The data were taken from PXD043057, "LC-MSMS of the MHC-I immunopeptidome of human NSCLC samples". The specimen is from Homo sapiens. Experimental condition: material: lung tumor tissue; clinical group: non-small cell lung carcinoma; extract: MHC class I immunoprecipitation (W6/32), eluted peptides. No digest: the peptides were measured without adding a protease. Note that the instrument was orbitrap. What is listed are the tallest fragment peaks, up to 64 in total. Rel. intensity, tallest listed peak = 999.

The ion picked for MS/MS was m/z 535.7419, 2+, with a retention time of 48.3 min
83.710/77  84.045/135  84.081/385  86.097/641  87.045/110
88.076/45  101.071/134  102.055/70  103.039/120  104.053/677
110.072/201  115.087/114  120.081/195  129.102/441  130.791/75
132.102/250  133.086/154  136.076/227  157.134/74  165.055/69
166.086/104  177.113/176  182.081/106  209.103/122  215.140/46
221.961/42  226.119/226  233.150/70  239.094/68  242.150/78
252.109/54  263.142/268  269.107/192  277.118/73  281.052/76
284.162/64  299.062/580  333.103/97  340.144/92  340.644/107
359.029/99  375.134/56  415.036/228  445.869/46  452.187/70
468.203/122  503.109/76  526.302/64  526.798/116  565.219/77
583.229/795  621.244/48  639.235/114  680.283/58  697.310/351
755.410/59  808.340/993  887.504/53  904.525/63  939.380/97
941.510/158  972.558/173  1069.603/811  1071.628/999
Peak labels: 84.045 Imm-Q-17 | 86.097 Imm-L/I | 101.071 Imm-Q | 104.053 Imm-M | 110.072 Imm-H | 132.102 y1 | 263.142 y2 | 269.107 b2 | 340.144 b3 | 340.644 b6(2+) | 452.187 int. HAQD | 468.203 b4 | 565.219 b5-18 | 583.229 b5 | 680.283 b6 | 808.340 b7 | 939.380 b8
Plausible peptides:
#1 MHAQDPQML (high, 99%)
Mods: none | Calculated mass: 1069.4685 Da | Precursor error: +0.7 ppm | Explained intensity: 39% | Cleavages seen: 7 of 8 | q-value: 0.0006 | From protein: LIM domain-binding protein 1 (LDB1, Q86U70) | Position in protein: 215-223 | Species: Homo sapiens | Precursor neutral mass: 1069.469 Da | Stretches of unproven order: M1-H2